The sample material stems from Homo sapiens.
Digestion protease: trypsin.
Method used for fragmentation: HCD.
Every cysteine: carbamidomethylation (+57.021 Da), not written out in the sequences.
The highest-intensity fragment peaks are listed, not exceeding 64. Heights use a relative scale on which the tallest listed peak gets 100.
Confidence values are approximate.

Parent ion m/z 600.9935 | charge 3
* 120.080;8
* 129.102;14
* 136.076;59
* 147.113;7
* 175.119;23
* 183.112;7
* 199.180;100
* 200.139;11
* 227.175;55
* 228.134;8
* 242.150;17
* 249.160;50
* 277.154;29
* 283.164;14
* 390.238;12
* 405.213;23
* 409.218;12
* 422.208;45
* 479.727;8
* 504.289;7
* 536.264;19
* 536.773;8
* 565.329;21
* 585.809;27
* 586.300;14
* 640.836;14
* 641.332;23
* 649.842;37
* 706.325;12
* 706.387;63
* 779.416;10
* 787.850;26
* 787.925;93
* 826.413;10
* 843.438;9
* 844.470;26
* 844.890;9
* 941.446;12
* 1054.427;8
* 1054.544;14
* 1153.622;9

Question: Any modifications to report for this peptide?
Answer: Modifications to report: none.

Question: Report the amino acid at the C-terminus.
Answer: Arginine, symbol R.

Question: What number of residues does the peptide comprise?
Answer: Length: 14 residues.

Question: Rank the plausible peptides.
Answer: ILYLQVLDYDRFSR
Chance of being right: 99%

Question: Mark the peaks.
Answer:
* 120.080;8 imm(F)
* 129.102;14 unknown
* 136.076;59 imm(Y)
* 147.113;7 unknown
* 175.119;23 y1
* 183.112;7 unknown
* 199.180;100 a2
* 200.139;11 int QV-CO
* 227.175;55 b2
* 228.134;8 int QV
* 242.150;17 int LQ
* 249.160;50 int LY-CO
* 277.154;29 int LY
* 283.164;14 y4^2+
* 390.238;12 b3
* 405.213;23 int YLQ
* 409.218;12 y3
* 422.208;45 y6^2+
* 479.727;8 y7^2+
* 504.289;7 unknown
* 536.264;19 y8^2+
* 536.773;8 unknown
* 565.329;21 unknown
* 585.809;27 unknown
* 586.300;14 unknown
* 640.836;14 unknown
* 641.332;23 unknown
* 649.842;37 unknown
* 706.325;12 unknown
* 706.387;63 unknown
* 779.416;10 unknown
* 787.850;26 unknown
* 787.925;93 unknown
* 826.413;10 unknown
* 843.438;9 unknown
* 844.470;26 unknown
* 844.890;9 unknown
* 941.446;12 unknown
* 1054.427;8 unknown
* 1054.544;14 unknown
* 1153.622;9 unknown

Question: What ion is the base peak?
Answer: The signal at m/z 199.180 corresponds to a2, namely the first 2 residues (IL), charge 1+, minus CO.

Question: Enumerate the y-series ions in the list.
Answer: y1, y3, y4, y6, y7 and y8.